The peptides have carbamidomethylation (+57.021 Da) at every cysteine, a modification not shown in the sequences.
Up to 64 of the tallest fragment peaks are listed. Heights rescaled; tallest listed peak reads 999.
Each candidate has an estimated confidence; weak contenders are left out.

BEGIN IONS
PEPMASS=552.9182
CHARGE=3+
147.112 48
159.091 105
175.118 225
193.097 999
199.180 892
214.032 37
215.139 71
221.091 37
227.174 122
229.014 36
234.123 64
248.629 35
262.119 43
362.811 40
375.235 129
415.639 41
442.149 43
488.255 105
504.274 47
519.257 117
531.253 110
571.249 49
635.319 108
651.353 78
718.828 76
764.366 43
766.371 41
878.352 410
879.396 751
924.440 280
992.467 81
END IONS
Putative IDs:
1. GYNFNHSADFETVR, 0.99
Theoretical neutral mass: 1655.7328 Da
Precursor error: -0.0 ppm
Protein's organism: Caenorhabditis elegans
Observed mass: 1655.733 Da
Order taken from the database: G1-Y2, N3-N5, S7-A8, D9-F10, T12-V13
Matched peaks:
ion	m/z
a2+	193.097
y8+	924.440
y1+	175.118
y3+	375.235
y9++	531.253
y12++	718.828
y4+	504.274
y6+	766.371
b2+	221.091

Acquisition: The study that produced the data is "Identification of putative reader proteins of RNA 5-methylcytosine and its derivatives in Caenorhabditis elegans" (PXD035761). Sample from Caenorhabditis elegans. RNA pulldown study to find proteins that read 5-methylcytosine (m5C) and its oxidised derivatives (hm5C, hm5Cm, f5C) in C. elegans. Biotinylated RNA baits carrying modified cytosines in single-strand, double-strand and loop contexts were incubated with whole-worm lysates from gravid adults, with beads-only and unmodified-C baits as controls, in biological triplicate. Sample details: material: whole worm lysate, RNA bait pulldown; time: gravid adult; medium: NGM plates with E. coli HB101. Proteolytic enzyme: trypsin. What were the spectra measured on? Q Exactive. Note that fragments of known charge are reported as if singly charged.